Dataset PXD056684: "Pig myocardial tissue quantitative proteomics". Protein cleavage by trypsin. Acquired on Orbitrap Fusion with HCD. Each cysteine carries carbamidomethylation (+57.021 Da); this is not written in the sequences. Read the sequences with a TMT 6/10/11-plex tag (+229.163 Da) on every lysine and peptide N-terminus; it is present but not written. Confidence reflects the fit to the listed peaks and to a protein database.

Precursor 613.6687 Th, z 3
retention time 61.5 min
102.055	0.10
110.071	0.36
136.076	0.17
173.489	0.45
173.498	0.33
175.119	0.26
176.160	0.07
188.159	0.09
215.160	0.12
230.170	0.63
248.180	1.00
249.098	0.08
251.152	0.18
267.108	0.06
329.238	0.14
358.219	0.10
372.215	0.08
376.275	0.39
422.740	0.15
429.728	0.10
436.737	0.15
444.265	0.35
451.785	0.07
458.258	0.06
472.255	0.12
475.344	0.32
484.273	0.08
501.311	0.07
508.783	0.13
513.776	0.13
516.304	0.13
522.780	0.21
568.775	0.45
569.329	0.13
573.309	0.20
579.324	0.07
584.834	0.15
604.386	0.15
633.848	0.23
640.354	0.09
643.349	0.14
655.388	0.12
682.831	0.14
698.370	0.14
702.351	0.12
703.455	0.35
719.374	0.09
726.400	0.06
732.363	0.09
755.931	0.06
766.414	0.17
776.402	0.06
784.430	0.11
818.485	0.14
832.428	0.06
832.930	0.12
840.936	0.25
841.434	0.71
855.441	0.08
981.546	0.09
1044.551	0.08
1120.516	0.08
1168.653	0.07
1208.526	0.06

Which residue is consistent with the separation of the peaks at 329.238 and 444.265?
The interval measures 115.027 and matches aspartate (D), residue mass 115.027.

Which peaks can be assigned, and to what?
376.275: y1 +K
475.344: y2 +V
604.386: y3 +E
703.455: y4 +V
818.485: y5 +D
981.546: y6 +Y
569.329: y7++ +R
633.848: y8++ +E
698.370: y9++ +E
329.238: b1 +V
444.265: b2 +D
573.309: b3 +E
702.351: b4 +E
429.728: b5++ +R
568.775: b7++ +YD
682.831: b9++ +VE
732.363: b10++ +V
102.055: Imm-E
136.076: Imm-Y
230.170: intact tag

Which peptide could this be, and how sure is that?
#1 VDEERYDVEVK, probability 99%

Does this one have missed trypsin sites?
1 missed: after R5.